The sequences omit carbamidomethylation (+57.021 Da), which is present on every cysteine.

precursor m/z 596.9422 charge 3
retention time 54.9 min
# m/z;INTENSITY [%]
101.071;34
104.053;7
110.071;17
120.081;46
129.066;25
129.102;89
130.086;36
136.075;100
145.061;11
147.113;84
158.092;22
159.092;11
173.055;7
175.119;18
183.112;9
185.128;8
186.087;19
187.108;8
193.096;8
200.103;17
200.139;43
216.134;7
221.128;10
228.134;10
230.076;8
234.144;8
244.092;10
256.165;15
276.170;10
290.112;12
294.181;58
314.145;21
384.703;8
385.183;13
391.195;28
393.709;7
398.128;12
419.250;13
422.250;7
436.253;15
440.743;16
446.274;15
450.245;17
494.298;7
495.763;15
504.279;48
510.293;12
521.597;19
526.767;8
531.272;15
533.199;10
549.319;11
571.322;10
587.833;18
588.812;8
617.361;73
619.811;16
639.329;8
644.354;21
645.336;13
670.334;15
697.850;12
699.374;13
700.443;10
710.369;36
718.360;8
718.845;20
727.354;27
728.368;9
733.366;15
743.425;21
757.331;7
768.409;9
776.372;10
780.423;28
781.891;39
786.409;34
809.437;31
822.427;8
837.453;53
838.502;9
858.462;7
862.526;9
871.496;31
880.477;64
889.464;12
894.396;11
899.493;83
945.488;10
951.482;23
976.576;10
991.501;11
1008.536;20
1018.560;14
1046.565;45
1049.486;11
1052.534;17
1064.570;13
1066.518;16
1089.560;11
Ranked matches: {"DGYNTWYDKNGNLTK": 0.99}
Elemental formula: C79H113N21O27
Error: -3.7 ppm
Intensity explained: 22%
Cleavages seen: 7 of 14
Observed mass: 1787.805 Da
Order taken from the database: D1-G2, D8-T14
Annotation:
  129.102 y1-H2O
  130.086 y1-NH3
  136.075 imm. Y
  145.061 a2
  147.113 y1
  159.092 imm. W
  173.055 b2
  526.767 y9^2
  533.199 b5-H2O
  619.811 y10^2
  670.334 y11^2
  718.845 y12-NH3^2
  727.354 y12^2
  889.464 y8
  1052.534 y9
Further peaks fit a co-eluting peptide: NAQAVAEYLSK/2 at m/z 597.31, with b2 186.087, y2 234.144, b3 314.145, b4 385.183, y4 510.293, y5 639.329, y6 710.369, y7 809.437, y8 880.477, y9 1008.536

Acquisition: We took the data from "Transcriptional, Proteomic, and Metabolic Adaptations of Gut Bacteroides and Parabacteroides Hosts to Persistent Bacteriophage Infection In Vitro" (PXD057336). Digestion was done with trypsin. Fragmentation by HCD; spectra measured on Orbitrap Exploris 480.